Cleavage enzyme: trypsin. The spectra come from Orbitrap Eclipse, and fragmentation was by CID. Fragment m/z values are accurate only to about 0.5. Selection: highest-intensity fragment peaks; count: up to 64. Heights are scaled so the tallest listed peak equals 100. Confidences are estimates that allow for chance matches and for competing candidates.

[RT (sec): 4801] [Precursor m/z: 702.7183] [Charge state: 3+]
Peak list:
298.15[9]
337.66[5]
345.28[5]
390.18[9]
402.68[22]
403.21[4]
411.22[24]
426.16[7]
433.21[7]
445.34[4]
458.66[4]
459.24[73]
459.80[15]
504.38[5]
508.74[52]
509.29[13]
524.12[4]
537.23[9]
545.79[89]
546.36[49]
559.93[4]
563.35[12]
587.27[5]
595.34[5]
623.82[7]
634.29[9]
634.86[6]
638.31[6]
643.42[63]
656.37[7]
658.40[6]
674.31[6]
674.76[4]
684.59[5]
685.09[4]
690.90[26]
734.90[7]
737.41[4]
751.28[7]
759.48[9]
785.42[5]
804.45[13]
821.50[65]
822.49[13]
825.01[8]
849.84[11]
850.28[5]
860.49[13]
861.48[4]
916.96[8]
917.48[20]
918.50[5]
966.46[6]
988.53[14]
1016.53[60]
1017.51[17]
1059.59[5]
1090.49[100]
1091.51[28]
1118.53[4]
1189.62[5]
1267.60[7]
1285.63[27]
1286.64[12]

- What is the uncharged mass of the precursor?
  First m/z − 1.00728, then × 3: 2105.133 Da.

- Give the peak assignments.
  390.18 -> y3 +SQR, 537.23 -> y4 +F, 638.31 -> y5 +T, 737.41 -> y6 +V, 433.21 -> y7++ +Q, 1090.49 -> y9 +PQ, 545.79 -> y9++, 1189.62 -> y10 +V, 595.34 -> y10++, 504.38 -> b2 +(tmtpro)-AQ, 804.45 -> b4 +WN, 402.68 -> b4++, 917.48 -> b5 +L, 459.24 -> b5++, 1016.53 -> b6 +V, 508.74 -> b6++, 734.90 -> b10++, 785.42 -> b11++ +T, 966.46 -> b14++ +FSQ, 1285.63 -> y11-NH3, 849.84 -> b12-H2O++, 988.53 -> a6, 918.50 -> b5 13C, 1017.51 -> b6 13C, 1091.51 -> y9 13C, 1286.64 -> y11-NH3 13C

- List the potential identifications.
  (tmtpro)-AQWNLVPQQVTFSQR, very high, 99%

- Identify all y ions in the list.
  y3, y4, y5, y6, y7, y9 and y10.

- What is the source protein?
  Alkaline phosphatase (KY5_2288c, A0A291Q712), residues 380 to 394.

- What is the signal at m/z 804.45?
  That peak, m/z 804.45, is b4: the first 4 residues (AQWN), charge 1+.

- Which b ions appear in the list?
  b2, b4, b5, b6, b10, b11 and b14.